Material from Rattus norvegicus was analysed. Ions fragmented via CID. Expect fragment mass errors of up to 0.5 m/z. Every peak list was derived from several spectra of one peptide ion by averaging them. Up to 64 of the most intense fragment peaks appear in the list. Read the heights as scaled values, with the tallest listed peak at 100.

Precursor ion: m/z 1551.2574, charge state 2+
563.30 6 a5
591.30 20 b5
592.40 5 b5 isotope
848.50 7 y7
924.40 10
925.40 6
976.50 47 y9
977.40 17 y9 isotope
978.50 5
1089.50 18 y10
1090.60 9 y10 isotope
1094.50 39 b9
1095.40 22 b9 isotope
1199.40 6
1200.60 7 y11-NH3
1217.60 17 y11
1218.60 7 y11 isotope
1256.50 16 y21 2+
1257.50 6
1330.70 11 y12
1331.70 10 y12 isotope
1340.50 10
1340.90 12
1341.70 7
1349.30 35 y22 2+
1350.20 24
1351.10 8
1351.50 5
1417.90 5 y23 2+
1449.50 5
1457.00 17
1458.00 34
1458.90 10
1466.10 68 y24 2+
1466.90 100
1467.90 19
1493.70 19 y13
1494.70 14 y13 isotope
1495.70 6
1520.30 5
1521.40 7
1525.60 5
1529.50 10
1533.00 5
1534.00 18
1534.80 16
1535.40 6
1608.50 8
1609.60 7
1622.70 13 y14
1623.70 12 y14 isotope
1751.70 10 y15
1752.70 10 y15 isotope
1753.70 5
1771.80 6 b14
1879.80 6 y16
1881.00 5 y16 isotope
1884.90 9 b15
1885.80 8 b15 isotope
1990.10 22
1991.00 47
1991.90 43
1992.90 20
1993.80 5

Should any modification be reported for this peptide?
Modifications to report: none.

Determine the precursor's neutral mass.
Applying (m/z − 1.00728) × 2 yields 3100.500 Da.

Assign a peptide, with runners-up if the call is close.
GLPHWPQYDQKEEYLQIGATTQQSQR (very strong, 99%)

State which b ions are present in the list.
b5, b9, b14 and b15.

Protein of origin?
Liver carboxylesterase B-1 (Q63010), residues 511 to 536; it is shared, with other genes numbering 1.

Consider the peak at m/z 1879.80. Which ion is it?
That peak, m/z 1879.80, is y16: the last 16 residues (KEEYLQIGATTQQSQR), charge 1+.

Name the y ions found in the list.
y7, y9, y10, y11, y12, y13, y14, y15, y16, y21, y22, y23 and y24.